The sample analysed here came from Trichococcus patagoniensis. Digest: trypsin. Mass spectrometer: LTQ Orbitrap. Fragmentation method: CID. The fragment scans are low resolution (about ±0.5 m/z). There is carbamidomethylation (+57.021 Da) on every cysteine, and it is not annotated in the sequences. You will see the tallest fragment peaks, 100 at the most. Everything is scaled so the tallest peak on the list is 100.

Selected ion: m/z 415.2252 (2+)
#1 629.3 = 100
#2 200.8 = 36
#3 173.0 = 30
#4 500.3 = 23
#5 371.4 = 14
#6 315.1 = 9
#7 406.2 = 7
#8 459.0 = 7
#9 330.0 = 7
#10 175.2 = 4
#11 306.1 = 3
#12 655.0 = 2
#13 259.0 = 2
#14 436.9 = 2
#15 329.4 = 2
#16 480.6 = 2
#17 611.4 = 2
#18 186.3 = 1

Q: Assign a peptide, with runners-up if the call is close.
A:
  SLEEPVR - 98%

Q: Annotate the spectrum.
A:
175.2: y1 +R
371.4: y3 +PV
500.3: y4 +E
629.3: y5 +E
315.1: y5++
200.8: b2 +SL
330.0: b3 +E
459.0: b4 +E
306.1: y5-H2O++
173.0: a2
406.2: precursor-H2O++

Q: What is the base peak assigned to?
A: The signal at m/z 629.3 corresponds to y5, namely the last 5 residues (EEPVR), charge 1+.

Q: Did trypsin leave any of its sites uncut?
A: Missed cleavages: none.

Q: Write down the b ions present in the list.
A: b2, b3 and b4.